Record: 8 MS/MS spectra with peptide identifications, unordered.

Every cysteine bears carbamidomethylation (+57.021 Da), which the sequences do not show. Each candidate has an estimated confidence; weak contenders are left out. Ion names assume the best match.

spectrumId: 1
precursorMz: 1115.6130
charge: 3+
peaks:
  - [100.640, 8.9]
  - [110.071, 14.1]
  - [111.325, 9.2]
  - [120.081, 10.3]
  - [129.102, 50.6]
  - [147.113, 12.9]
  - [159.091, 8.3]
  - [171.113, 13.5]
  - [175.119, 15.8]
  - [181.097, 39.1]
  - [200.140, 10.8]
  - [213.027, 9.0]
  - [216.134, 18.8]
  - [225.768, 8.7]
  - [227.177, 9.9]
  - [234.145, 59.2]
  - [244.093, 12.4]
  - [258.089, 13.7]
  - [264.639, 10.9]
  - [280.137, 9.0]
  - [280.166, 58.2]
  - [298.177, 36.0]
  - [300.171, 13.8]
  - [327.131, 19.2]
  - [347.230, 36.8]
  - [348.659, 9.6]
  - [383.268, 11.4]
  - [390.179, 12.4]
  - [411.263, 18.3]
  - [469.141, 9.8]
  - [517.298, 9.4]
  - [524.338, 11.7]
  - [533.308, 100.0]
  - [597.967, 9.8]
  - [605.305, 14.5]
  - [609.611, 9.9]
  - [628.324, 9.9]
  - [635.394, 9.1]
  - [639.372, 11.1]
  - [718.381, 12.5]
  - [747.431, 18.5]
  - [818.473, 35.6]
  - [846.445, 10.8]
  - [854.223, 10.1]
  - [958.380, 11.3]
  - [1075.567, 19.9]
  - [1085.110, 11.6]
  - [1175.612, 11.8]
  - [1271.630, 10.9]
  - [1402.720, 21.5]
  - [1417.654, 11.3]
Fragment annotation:
y1 +K 147.113
y2 +S 234.145
y3 +L 347.230
y4 +W 533.308
y6 +TI 747.431
y7 +A 818.473
y9 +EQ 1075.567
b2 +SK 216.134
b5 +NFQ 605.305
b6 +L 718.381
b7 +Q 846.445
b12 1402.720
y1-H2O 129.102
b11-H2O 1271.630
int. LL 227.177
int. NE 244.093
int. PTV-H2O 280.166
int. PTV 298.177
int. IW 300.171
int. NFQ 390.179
int. PTVLLD 639.372
immonium F 120.081
immonium W 159.091
Candidate sequences:
  SKNFQLQVNETIPTVLLDQVEQATIWLSK selected as M+2 (highly likely)

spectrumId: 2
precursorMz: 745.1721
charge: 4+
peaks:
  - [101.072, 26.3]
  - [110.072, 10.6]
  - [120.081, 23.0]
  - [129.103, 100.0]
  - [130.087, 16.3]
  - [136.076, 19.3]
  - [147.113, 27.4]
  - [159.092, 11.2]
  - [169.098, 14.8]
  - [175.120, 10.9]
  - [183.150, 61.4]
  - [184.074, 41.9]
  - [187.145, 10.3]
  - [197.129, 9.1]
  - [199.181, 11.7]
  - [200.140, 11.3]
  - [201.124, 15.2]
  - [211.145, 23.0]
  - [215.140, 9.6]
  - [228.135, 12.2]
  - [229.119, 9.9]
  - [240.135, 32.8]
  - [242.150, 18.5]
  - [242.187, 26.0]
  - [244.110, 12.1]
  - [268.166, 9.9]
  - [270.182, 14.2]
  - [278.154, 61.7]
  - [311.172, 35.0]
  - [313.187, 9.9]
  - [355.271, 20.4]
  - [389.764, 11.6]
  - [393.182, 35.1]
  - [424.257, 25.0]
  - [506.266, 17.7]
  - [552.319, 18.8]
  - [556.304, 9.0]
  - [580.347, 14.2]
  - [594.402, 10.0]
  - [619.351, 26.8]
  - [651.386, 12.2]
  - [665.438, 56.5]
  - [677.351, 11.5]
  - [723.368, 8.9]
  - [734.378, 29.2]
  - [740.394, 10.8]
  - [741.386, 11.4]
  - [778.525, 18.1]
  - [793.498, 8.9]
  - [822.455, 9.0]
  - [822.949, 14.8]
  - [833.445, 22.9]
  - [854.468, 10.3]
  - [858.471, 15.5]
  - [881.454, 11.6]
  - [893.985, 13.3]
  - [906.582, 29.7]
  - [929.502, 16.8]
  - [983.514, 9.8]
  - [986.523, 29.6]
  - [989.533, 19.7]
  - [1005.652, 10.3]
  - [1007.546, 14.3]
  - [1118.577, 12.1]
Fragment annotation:
y1 +K 147.113
y2 +M 278.154
y3 +D 393.182
y4 +I 506.266
y5 +L 619.351
y6 +D 734.378
y7 +V 833.445
y9 +GV 989.533
y10 +E 1118.577
y16^2+ 881.454
y18^2+ +PI 986.523
b2 +LK 242.187
b3 +I 355.271
b6 +PAA 594.402
b7 +A 665.438
b8 +I 778.525
b8^2+ 389.764
b9 +Q 906.582
b10 +V 1005.652
y1-H2O 129.103
y1-NH3 130.087
int. PAA 240.135
int. PIG 268.166
int. PAAA 311.172
int. AIQ 313.187
int. PAAAI 424.257
int. PAAAIQ 552.319
immonium Q 101.072
Candidate sequences:
  LKIPAAAIQVPIGSEKELEGVVDLIDMK selected as M+1 (almost certain)

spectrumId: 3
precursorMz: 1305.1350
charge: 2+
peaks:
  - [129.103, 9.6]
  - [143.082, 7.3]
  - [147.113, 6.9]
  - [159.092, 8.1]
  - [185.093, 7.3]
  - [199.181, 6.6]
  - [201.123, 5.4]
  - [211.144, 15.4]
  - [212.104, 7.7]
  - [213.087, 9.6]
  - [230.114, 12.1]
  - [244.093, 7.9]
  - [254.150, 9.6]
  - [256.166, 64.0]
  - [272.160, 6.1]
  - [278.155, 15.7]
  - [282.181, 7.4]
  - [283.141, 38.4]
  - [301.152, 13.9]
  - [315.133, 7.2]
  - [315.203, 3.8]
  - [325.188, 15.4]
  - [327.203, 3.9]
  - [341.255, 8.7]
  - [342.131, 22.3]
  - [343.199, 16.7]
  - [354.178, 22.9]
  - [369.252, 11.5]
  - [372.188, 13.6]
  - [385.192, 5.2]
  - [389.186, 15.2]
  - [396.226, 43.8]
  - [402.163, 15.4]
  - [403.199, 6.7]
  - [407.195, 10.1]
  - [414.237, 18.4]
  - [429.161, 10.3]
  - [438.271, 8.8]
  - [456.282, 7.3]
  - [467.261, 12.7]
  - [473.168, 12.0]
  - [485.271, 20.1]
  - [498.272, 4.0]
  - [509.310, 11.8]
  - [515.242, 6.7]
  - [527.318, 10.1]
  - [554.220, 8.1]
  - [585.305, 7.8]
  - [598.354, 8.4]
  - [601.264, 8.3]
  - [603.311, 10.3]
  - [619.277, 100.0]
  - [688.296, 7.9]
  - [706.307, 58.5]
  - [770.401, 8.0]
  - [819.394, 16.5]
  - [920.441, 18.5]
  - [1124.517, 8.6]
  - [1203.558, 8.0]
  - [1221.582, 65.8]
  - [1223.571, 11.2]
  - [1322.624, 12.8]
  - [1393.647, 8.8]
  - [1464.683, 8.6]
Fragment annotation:
y1 +K 147.113
y2 +M 278.155
y3 +E 407.195
y5 +PD 619.277
y6 +S 706.307
y7 +L 819.394
y8 +T 920.441
y10 +GF 1124.517
y11 +P 1221.582
y12 +T 1322.624
y13 +A 1393.647
y14 +A 1464.683
b2 +AA 143.082
b3 +I 256.166
b4 +I 369.252
b5 +S 456.282
b6 +A 527.318
b7 +A 598.354
b9 +GD 770.401
y1-H2O 129.103
y3-H2O 389.186
y5-H2O 601.264
y6-H2O 688.296
y11-H2O 1203.558
b5-H2O 438.271
b6-H2O 509.310
a4 341.255
int. SP 185.093
int. IS 201.123
int. SAA-H2O 212.104
int. PD 213.087
int. SAA 230.114
int. AGD 244.093
int. ISA-H2O 254.150
int. ISA 272.160
int. PDE 342.131
int. ISAA 343.199
int. TPGF 403.199
int. SPDE 429.161
int. PDEM 473.168
int. PGFTLS 603.311
immonium W 159.092
Candidate sequences:
  AAIISAAGDSTWAATPGFTLSPDEMK selected as M+1 (almost certain)

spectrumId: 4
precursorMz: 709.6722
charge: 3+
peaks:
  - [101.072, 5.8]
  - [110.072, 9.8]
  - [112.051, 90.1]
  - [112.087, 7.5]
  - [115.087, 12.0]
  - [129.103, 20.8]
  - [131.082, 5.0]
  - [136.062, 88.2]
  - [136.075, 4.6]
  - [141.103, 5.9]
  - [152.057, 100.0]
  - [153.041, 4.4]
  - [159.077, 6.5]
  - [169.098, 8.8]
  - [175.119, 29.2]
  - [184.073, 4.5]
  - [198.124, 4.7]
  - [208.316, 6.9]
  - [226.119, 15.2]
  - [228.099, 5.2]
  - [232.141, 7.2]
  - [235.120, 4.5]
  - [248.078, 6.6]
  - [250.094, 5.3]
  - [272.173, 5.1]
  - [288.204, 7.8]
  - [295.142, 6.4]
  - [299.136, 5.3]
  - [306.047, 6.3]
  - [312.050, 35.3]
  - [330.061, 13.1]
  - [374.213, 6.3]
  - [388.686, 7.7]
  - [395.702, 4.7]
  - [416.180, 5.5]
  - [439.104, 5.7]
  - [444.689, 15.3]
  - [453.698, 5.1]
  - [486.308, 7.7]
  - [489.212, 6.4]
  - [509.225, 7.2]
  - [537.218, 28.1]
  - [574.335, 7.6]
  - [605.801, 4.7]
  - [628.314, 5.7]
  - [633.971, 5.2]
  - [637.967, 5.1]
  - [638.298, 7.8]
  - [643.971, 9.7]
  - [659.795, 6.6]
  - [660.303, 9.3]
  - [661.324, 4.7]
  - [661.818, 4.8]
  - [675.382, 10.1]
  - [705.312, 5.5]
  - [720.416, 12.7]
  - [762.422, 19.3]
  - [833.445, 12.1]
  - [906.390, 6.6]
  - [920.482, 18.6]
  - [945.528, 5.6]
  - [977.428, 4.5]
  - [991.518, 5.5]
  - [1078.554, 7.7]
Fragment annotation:
y1 +R 175.119
y3 +AQ 374.213
y5 +SL 574.335
y6 +T 675.382
y7 +S 762.422
y8 +A 833.445
y9 +S 920.482
y10 +A 991.518
y11 +S 1078.554
b4 537.218
b6 +PA 705.312
b9 +GSG 906.390
b9^2+ 453.698
b10 +A 977.428
b10^2+ 489.212
b8-H2O^2+ 416.180
b9-H2O^2+ 444.689
a4 509.225
int. PAG 226.119
immonium Q 101.072
immonium R-NH3 112.087
Candidate sequences:
  RS(ph)NVPAGSGAASASASTSLAQR selected as M+1 (almost certain)

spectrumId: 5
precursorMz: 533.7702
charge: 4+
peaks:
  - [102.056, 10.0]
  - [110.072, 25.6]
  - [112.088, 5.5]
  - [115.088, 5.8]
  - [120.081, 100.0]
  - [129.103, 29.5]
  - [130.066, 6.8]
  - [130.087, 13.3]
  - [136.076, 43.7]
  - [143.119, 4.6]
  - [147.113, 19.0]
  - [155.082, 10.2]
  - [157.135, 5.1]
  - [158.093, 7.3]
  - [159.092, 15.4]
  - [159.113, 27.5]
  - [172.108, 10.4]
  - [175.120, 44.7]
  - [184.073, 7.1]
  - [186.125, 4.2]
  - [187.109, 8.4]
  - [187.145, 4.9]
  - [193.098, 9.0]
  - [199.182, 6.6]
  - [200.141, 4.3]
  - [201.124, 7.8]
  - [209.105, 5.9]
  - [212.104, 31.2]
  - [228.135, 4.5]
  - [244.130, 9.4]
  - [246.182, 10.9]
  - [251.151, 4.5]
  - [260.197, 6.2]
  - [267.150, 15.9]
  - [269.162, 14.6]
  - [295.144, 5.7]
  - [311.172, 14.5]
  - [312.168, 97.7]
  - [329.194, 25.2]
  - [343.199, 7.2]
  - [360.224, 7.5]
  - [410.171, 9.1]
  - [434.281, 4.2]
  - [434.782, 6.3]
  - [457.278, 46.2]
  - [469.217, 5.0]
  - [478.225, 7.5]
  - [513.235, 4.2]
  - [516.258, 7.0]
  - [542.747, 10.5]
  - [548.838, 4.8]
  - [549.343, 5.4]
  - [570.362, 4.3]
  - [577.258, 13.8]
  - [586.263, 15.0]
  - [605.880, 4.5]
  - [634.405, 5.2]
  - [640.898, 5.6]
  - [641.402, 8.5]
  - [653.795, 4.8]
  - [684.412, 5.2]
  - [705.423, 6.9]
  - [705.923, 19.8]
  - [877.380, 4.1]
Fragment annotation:
y1 +K 147.113
y2 +V 246.182
y3 +N 360.224
y4 +P 457.278
y5 +L 570.362
y6 +N 684.412
b2 +FF 295.144
b3 +D 410.171
b8^2+ 478.225
b9^2+ +E 542.747
b10^2+ +S 586.263
y1-H2O 129.103
y1-NH3 130.087
y3-NH3 343.199
b8-H2O^2+ 469.217
b10-H2O^2+ 577.258
a2 267.150
int. LN-CO 200.141
int. HA 209.105
int. PN 212.104
int. LN 228.135
int. LH 251.151
int. PNV 311.172
immonium E 102.056
immonium H 110.072
immonium F 120.081
immonium Y 136.076
Candidate sequences:
  FFDLHASHESYLNLPNVK selected as M+1 (almost certain)

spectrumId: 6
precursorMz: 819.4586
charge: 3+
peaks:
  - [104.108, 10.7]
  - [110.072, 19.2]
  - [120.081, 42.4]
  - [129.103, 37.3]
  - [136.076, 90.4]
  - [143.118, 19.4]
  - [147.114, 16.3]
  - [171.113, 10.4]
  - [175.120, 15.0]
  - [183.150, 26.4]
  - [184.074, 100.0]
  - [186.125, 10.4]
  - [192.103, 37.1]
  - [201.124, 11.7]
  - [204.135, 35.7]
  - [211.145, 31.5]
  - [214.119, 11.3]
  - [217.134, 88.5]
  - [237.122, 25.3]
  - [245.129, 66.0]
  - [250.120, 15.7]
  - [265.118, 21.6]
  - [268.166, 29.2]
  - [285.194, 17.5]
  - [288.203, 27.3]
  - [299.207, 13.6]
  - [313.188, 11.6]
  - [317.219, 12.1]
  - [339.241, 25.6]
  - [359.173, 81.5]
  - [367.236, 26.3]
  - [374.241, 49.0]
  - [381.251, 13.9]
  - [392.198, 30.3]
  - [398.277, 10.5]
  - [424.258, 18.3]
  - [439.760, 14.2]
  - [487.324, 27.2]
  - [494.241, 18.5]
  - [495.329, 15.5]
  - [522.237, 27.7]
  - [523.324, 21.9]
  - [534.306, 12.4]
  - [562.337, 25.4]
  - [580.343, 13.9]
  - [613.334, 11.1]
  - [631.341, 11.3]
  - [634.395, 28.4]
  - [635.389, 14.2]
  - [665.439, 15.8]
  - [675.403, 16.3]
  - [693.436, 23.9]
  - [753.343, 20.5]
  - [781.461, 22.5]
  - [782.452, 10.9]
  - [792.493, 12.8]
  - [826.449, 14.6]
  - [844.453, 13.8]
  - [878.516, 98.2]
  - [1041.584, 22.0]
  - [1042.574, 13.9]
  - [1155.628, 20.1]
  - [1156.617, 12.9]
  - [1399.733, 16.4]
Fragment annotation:
y1 +K 147.114
y2 +G 204.135
y3 +L 317.219
y4 +G 374.241
y5 +L 487.324
y6 +F 634.395
y7 +F 781.461
y8 +P 878.516
y8^2+ 439.760
y9 +Y 1041.584
y10 +N 1155.628
y12 +PF 1399.733
b2 +YT 265.118
b6 631.341
b9 +GVG 844.453
y1-H2O 129.103
y2-H2O 186.125
y3-H2O 299.207
b6-H2O 613.334
b9-H2O 826.449
a2 237.122
int. GVG 214.119
int. PLG 268.166
int. GVGV 313.188
int. PFN 359.173
int. PLGV 367.236
int. PFF 392.198
int. PLGVG 424.258
int. PFNY 522.237
int. PLGVGV 523.324
immonium F 120.081
immonium Y 136.076
Candidate sequences:
  YTPLGVGVGIVPFNYPFFLGLGK selected as M+1 (almost certain)

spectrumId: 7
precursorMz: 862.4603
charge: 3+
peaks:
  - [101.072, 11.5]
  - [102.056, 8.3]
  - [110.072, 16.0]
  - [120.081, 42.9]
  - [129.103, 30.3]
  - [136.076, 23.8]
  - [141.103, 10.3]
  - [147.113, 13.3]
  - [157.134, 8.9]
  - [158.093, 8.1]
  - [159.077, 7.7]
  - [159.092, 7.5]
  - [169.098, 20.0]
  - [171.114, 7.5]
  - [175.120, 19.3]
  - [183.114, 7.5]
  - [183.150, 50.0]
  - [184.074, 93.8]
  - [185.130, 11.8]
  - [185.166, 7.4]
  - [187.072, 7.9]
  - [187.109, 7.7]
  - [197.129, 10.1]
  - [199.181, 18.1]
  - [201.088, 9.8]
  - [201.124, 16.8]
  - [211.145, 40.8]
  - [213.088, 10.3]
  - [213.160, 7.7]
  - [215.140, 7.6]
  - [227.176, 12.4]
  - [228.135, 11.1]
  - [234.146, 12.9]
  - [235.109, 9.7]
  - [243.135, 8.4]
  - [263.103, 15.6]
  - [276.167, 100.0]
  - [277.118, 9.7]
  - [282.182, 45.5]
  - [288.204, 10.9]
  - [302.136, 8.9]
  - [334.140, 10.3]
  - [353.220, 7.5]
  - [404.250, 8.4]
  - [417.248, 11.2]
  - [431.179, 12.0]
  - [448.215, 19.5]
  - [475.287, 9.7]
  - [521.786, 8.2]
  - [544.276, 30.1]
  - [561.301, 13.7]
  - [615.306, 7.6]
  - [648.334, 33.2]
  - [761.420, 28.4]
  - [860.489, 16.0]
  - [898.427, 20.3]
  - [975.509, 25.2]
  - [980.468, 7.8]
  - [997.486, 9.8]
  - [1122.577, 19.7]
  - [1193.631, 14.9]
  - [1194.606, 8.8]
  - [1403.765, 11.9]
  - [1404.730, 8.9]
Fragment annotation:
y1 +R 175.120
y2 +T 276.167
y4 +GD 448.215
y5 +L 561.301
y6 +S 648.334
y7 +L 761.420
y8 +V 860.489
y9 +D 975.509
y10 +F 1122.577
y11 +A 1193.631
y13 +PL 1403.765
b2 +IL 227.176
b9 898.427
b10 +V 997.486
y1-NH3 158.093
y5-NH3 544.276
b10-NH3 980.468
a2 199.181
int. LAP 282.182
int. AFD 334.140
int. APLA 353.220
immonium E 102.056
immonium F 120.081
Candidate sequences:
  ILNGAENADVLAPLAFDVLSLGDTR selected as M+1 (almost certain)

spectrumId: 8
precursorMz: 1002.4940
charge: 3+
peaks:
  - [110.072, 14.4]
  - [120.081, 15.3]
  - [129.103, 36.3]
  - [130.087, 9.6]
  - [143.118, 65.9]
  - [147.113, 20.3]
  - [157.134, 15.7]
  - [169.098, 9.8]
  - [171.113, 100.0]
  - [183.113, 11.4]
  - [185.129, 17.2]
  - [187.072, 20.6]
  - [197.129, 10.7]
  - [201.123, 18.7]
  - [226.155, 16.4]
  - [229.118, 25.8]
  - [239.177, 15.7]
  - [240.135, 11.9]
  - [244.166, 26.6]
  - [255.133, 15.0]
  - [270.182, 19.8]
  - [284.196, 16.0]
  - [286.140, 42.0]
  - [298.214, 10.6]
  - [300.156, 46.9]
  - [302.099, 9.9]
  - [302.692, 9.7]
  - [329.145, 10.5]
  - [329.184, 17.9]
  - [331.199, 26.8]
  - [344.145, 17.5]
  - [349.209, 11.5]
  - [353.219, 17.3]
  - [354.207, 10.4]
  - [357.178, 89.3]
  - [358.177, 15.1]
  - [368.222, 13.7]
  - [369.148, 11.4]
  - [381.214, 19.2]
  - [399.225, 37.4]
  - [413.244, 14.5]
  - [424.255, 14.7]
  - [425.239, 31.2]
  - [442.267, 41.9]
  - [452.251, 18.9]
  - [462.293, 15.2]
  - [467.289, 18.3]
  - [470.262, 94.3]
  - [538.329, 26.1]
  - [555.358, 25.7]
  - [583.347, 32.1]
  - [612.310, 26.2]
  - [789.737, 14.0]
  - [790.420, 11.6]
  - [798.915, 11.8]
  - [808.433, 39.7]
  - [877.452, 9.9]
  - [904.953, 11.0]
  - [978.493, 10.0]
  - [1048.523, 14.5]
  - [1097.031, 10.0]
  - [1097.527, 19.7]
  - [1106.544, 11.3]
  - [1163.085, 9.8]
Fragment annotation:
y1 +K 147.113
y2 +P 244.166
y3 +S 331.199
y6 +GSH 612.310
y8 +PV 808.433
b2 +LG 171.113
b3 +L 284.196
b4 +D 399.225
b5 +A 470.262
b6 +I 583.347
y1-H2O 129.103
y1-NH3 130.087
y2-H2O 226.155
y8-H2O 790.420
y9-H3PO4 877.452
y10-H3PO4 978.493
b4-H2O 381.214
b5-H2O 452.251
a2 143.118
a5 442.267
int. GLD 286.140
int. AIL 298.214
int. LDA 300.156
int. GLDA 357.178
immonium H 110.072
Candidate sequences:
  LGLDAILGQSSTAVSNTDGKTS(ph)PVGSHSPK selected as M+1 (highly likely)

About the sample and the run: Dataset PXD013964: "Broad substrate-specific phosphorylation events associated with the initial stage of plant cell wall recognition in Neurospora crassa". Sample organism: Neurospora crassa. Protease for the digest: trypsin. The mass spectrometer used for acquisition was Q Exactive.